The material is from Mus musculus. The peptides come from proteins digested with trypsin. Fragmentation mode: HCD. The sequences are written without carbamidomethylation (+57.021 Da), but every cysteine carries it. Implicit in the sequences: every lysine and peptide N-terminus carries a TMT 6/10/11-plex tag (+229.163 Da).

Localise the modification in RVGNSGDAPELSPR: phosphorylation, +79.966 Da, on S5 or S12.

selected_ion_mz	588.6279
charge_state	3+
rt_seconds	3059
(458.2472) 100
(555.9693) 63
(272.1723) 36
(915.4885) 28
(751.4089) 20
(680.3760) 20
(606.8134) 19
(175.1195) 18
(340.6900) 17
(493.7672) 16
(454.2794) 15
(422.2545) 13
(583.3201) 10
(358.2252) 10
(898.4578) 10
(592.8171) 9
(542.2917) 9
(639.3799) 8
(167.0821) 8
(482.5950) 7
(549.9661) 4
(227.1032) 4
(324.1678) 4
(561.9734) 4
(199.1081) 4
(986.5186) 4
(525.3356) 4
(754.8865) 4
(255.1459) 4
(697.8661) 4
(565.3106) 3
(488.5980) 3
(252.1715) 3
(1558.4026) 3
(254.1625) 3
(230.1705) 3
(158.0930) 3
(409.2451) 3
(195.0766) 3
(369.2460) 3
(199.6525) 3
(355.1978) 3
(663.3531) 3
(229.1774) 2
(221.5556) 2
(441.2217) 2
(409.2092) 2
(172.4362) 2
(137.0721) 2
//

S12 is the site: RVGNSGDAPELS[+79.9663]PR. A fit to b7++ at 458.2472, b10++ at 606.8134 and b7 at 915.4885 is obtained with S12 and not with S5.

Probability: 99%
Peak annotations: 158.0930 = y1-NH3, 175.1195 = y1, 199.1081 = int PE-CO, 227.1032 = int PE, 230.1705 = cleaved tag, 254.1625 = y2-H2O, 255.1459 = y2-NH3, 272.1723 = y2, 340.6900 = y6-H3PO4++, 454.2794 = y4-H3PO4, 458.2472 = b7++, 493.7672 = b8++, 525.3356 = b3-NH3, 542.2917 = b9++, 555.9693 = precursor-H3PO4+++, 583.3201 = y5-H3PO4, 606.8134 = b10++, 639.3799 = b4-NH3, 663.3531 = b11++, 680.3760 = y6-H3PO4, 697.8661 = b12-H3PO4++, 751.4089 = y7-H3PO4, 898.4578 = b7-NH3, 915.4885 = b7, 986.5186 = b8